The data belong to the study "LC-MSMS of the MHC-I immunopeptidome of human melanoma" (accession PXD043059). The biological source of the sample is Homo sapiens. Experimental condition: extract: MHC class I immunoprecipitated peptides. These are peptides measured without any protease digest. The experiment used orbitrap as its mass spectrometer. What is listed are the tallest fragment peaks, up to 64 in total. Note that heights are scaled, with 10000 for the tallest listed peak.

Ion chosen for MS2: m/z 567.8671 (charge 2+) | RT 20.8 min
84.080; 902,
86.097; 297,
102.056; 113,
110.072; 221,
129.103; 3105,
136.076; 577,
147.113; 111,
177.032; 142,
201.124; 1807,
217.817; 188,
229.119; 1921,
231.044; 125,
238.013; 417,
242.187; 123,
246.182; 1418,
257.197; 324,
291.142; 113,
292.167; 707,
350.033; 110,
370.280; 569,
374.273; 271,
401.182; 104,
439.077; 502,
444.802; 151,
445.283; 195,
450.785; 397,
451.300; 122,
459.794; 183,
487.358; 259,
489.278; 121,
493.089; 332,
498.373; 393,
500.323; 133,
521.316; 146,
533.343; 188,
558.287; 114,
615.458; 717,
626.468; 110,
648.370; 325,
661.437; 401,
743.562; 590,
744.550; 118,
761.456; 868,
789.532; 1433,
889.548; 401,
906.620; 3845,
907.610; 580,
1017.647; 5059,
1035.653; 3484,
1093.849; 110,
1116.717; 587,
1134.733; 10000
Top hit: VEYKKLKKV
Estimated confidence: 99%
Calculated mass: 1133.7172 Da
Mass error: +2.1 ppm
Bonds covered: 8 of 8
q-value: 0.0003
From protein: Brother of CDO (BOC, Q9BWV1)
Protein's organism: Homo sapiens
Order not fixed by the main ion series: none
Explained peaks:
84.080; 902 "imm. K-NH3",
86.097; 297 "imm. L/I",
102.056; 113 "imm. E",
110.072; 221 "?",
129.103; 3105 "?",
136.076; 577 "imm. Y",
147.113; 111 "?",
177.032; 142 "?",
201.124; 1807 "a2",
217.817; 188 "?",
229.119; 1921 "b2",
231.044; 125 "?",
238.013; 417 "?",
242.187; 123 "int KL",
246.182; 1418 "y2",
257.197; 324 "int KK",
291.142; 113 "?",
292.167; 707 "int YK",
350.033; 110 "?",
370.280; 569 "int KKL",
374.273; 271 "y3",
401.182; 104 "?",
439.077; 502 "?",
444.802; 151 "?",
445.283; 195 "b7²⁺",
450.785; 397 "?",
451.300; 122 "?",
459.794; 183 "?",
487.358; 259 "y4",
489.278; 121 "?",
493.089; 332 "?",
498.373; 393 "int KKLK",
500.323; 133 "b8-H2O²⁺",
521.316; 146 "?",
533.343; 188 "int YKKL",
558.287; 114 "?",
615.458; 717 "y5",
626.468; 110 "?",
648.370; 325 "b5",
661.437; 401 "?",
743.562; 590 "y6",
744.550; 118 "?",
761.456; 868 "b6",
789.532; 1433 "?",
889.548; 401 "b7",
906.620; 3845 "y7",
907.610; 580 "?",
1017.647; 5059 "b8",
1035.653; 3484 "y8",
1093.849; 110 "?",
1116.717; 587 "?",
1134.733; 10000 "prec"